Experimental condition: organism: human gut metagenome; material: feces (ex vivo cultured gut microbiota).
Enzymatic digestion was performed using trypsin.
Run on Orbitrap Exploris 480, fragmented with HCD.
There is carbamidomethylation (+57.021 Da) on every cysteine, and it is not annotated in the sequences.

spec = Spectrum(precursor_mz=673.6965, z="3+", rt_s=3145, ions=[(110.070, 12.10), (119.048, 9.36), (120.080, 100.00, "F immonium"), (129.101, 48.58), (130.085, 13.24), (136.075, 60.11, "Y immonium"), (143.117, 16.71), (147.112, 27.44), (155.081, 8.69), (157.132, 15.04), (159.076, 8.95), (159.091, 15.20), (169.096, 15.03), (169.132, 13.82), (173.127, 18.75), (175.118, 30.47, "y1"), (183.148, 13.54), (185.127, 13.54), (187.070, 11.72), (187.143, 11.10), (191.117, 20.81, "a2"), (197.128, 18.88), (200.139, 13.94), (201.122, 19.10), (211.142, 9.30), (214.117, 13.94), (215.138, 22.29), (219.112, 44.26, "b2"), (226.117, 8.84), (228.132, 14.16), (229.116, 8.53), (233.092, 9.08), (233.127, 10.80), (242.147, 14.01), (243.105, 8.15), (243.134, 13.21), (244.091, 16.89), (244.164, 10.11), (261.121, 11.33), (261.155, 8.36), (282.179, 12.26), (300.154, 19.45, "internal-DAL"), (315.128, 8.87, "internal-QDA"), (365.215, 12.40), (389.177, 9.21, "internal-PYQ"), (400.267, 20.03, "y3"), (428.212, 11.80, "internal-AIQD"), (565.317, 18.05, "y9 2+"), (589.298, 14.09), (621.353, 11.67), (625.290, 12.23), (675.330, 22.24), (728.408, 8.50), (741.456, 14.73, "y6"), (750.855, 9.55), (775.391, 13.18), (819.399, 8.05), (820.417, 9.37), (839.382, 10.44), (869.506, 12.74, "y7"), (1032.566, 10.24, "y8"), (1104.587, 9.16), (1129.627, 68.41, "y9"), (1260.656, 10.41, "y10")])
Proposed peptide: FAIQDALMPYQDLLPKR
P(correct): 99%
Modified residues: none; Formula: C93H147N23O25S; Explained intensity: 41%; Backbone bonds with an ion: 8 of 16; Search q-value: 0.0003; Observed mass: 2018.068 Da